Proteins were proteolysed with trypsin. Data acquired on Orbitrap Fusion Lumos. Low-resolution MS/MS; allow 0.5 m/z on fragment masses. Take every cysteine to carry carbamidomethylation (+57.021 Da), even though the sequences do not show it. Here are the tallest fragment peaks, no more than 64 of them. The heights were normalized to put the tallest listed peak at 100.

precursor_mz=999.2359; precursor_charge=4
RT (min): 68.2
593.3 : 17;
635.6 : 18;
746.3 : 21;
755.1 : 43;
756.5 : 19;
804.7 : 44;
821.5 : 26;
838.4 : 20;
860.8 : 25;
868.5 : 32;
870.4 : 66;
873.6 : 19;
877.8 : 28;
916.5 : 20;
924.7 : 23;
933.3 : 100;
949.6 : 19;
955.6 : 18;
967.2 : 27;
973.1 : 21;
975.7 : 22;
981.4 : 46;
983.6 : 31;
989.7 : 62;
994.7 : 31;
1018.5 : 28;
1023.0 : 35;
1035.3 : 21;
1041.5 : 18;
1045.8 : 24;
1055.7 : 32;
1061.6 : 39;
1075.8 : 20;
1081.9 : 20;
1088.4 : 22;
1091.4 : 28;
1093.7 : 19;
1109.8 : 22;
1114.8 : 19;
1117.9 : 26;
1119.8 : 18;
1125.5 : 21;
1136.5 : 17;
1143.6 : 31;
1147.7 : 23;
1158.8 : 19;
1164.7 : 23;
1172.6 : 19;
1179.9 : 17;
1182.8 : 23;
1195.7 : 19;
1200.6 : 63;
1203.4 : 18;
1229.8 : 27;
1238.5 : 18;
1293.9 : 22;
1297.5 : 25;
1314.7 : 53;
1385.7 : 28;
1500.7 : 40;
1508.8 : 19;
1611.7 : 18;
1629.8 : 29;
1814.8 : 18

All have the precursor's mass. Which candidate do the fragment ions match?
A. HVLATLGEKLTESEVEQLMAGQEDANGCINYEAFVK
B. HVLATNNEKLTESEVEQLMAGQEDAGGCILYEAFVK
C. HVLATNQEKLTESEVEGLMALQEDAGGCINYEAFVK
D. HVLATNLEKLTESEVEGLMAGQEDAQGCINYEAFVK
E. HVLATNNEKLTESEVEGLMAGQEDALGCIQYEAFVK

Answer: A
A count of matched b and y ions gives 22 for A, 8 for B, 13 for C, 7 for D and 7 for E.

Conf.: 0.99
Interpreted peaks: 593.3 is y5, 635.6 is b6, 755.1 is b14(2+), 756.5 is y6, 804.7 is b15(2+), 821.5 is b8, 870.4 is y7, 933.3 is b17(2+), 949.6 is b9, 983.6 is y8, 989.7 is b18(2+), 1125.5 is y9-H2O, 1143.6 is y9, 1200.6 is y10, 1314.7 is y11, 1385.7 is y12, 1500.7 is y13, 1508.8 is b14, 1629.8 is y14, 1814.8 is y16